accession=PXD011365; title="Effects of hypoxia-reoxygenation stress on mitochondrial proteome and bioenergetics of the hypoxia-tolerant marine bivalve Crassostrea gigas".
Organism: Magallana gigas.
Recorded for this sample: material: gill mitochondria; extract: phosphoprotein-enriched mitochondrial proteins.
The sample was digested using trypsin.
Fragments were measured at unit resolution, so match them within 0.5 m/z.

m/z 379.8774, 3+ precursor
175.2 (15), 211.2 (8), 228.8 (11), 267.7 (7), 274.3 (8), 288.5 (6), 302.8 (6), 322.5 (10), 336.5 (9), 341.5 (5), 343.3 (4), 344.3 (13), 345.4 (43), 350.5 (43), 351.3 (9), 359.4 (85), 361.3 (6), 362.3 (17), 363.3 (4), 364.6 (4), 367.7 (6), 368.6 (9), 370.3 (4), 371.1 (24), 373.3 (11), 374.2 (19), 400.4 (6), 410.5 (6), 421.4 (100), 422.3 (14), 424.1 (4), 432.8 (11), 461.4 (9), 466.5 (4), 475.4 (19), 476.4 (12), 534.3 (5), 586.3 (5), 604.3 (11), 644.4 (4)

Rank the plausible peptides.
ERGNFLFVR
Probability: 99%
Alternatives: nothing close

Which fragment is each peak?
175.2 (y1), 211.2 (y3++), 267.7 (y4++), 274.3 (y2), 302.8 (b5++), 341.5 (y5++), 343.3 (b3), 350.5 (b6-H2O++), 359.4 (b6++), 374.2 (p-H2O+++), 421.4 (y3), 422.3 (y3 13C), 432.8 (b7++), 534.3 (y4), 586.3 (b5-H2O), 604.3 (b5)